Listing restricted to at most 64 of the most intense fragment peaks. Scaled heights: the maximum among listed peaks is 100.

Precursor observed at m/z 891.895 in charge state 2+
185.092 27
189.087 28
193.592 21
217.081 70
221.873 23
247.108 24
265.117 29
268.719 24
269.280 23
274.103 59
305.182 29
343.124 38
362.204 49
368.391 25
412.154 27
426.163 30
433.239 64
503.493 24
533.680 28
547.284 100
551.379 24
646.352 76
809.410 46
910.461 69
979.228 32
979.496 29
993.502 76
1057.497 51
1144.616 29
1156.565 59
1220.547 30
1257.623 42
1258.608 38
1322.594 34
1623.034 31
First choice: TDGSTTYM[Oxidation]TYVNAGSAK 99%
Mods: oxidation on M8 | Calculated monoisotopic mass: 1781.7778 Da | Share of listed intensity explained: 64% | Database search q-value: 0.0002 | Source protein: Receptor, putative (CT0423, Q8KFA4) | Taxon: Chlorobaculum tepidum | Measured neutral mass: 1781.775 Da | Order not fixed by the main ion series: T1-D2, S4-Y7, S15-K17
Assignments: 189.087 [a2] | 217.081 [b2] | 247.108 [internal TY-18] | 265.117 [internal TY] | 274.103 [b3] | 305.182 [y3] | 343.124 [b4-18] | 362.204 [y4] | 412.154 [internal TYM[Oxidation]] | 433.239 [y5] | 547.284 [y6] | 646.352 [y7] | 809.410 [y8] | 910.461 [y9] | 993.502 [y10-64] | 1057.497 [y10] | 1156.565 [y11-64]

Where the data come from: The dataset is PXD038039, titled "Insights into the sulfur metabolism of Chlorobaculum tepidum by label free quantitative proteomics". Sample species: Chlorobaculum tepidum TLS. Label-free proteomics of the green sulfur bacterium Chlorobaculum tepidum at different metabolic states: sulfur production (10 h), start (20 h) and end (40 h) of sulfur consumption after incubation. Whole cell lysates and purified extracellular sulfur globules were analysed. Sample details: material: extracellular sulfur globules; time: 20 hours post incubation. Proteolysis was carried out with trypsin. Peptides were fragmented with HCD.